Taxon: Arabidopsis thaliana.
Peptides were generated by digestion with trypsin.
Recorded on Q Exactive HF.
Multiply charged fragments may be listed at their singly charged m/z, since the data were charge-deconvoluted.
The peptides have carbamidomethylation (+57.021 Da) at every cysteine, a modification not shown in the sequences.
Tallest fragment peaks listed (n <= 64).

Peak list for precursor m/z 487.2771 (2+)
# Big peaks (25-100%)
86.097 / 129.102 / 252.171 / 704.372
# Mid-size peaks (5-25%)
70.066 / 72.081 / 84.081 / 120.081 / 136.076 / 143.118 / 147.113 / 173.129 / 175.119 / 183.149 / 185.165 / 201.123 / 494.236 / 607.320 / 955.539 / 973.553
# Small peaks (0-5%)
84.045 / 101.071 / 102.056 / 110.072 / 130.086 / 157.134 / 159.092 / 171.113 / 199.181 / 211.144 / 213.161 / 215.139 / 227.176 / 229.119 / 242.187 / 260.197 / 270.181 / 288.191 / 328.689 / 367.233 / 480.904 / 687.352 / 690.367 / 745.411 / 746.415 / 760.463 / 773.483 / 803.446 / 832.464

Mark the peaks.
mz,ion
175.119,y1 +R
494.236,y4 +GFD
607.320,y5 +L
704.372,y6 +P
832.464,y7 +K
270.181,b2 +[Formyl]-LK
367.233,b3 +P
687.352,y6-NH3
252.171,b2-H2O
242.187,a2
973.553,parent
143.118,internal LG-CO
171.113,internal LG
183.149,internal PL-CO
211.144,internal PL
70.066,imm. P
84.081,imm. K-NH3
86.097,imm. L/I
120.081,imm. F

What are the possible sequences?
[Formyl]-LKPLGFDR
Reliability: 90%

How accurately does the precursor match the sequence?
Error +0.4 ppm vs. calculated m/z 487.2769.

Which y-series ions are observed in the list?
y1, y4, y5, y6 and y7.

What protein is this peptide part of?
Patatin-like protein 1 (PLP1, O23179), residues 245 to 252 (not unique: other genes encoding it, 2).

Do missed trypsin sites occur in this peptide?
The peptide contains none.